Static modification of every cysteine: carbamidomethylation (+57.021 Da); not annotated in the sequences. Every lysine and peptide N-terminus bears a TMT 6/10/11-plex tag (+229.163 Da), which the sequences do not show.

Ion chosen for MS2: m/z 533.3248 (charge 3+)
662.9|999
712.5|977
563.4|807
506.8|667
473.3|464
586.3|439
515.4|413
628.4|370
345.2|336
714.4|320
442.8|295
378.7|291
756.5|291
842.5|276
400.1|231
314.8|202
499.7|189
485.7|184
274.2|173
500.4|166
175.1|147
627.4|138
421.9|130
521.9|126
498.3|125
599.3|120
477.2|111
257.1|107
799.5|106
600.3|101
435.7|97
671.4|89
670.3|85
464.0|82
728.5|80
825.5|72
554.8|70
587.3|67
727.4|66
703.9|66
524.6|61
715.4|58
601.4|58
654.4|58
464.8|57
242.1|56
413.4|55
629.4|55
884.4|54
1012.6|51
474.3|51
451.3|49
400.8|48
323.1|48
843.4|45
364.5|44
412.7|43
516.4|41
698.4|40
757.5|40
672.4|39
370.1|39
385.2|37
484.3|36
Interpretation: TLALQQQLQAVR (confident, 99%)
Modified residues: only the fixed ones
Chemical formula: C67[13C]4H125N20[15N]O20
Mass error: +0.7 ppm
Backbone bonds with an ion: 9 of 11
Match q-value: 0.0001
Protein: SWI/SNF-related matrix-associated actin-dependent regulator of chromatin subfamily E member 1-related (HMG20B, Q9P0W2)
Peak annotations: 175.1 is y1; 257.1 is y2-NH3; 274.2 is y2; 314.8 is b4++; 345.2 is y3; 378.7 is b5++; 421.9 is y7++; 442.8 is b6++; 473.3 is y4; 474.3 is y4 13C; 485.7 is y8++; 506.8 is b7++; 515.4 is b3; 516.4 is b3 13C; 563.4 is b8++; 586.3 is y5; 587.3 is y5 13C; 627.4 is b9++; 628.4 is b4; 629.4 is b4 13C; 662.9 is b10++; 712.5 is b11++; 714.4 is y6; 715.4 is y6 13C; 728.5 is a5; 756.5 is b5; 757.5 is b5 13C; 842.5 is y7; 843.4 is y7 13C; 884.4 is b6; 1012.6 is b7

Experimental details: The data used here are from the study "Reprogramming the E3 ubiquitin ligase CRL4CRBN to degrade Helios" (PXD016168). Source organism: Homo sapiens. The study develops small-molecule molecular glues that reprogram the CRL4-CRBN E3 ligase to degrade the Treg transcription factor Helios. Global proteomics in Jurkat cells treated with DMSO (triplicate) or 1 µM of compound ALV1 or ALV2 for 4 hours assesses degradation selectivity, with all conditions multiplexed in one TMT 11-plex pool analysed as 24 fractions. Digestion of the proteins employed trypsin. Setup: Orbitrap Fusion Lumos, CID. Expect fragment mass errors of up to 0.5 m/z.